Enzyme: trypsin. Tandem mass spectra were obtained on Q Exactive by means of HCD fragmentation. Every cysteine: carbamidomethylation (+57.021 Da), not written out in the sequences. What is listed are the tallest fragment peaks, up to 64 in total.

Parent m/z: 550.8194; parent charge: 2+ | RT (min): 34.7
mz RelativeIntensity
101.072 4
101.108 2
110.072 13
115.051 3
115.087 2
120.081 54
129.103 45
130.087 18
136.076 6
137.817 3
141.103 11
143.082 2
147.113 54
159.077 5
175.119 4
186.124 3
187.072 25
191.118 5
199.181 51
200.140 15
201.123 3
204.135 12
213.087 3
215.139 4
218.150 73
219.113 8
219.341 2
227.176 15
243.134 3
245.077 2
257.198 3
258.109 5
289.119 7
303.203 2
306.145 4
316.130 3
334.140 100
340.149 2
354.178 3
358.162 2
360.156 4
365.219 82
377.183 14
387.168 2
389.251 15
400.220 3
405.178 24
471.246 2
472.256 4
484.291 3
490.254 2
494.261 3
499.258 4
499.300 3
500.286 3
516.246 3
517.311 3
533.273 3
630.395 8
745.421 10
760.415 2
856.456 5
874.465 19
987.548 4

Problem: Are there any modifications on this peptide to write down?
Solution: Yes. The peptide carries the following: a diglycine remnant of ubiquitin on K7.

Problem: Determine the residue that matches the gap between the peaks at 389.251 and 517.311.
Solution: Peak-to-peak difference 128.060; matches glutamine (Q), residue mass 128.059.

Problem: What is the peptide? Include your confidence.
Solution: LLEDLQK[GG]K (99%)

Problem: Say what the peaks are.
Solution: [(101.072, "imm(Q)"), (101.108, "imm(K)"), (129.103, "y1-H2O"), (130.087, "y1-NH3"), (147.113, "y1"), (199.181, "a2"), (227.176, "b2"), (340.149, "int LED-H2O"), (358.162, "int LED"), (389.251, "y2"), (471.246, "b4"), (484.291, "int LQK[GG]"), (499.300, "y3-H2O"), (500.286, "y3-NH3"), (517.311, "y3"), (630.395, "y4"), (745.421, "y5"), (856.456, "y6-H2O"), (874.465, "y6"), (987.548, "y7")]

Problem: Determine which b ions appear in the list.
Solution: b2 and b4.

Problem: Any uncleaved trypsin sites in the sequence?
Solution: No missed cleavages.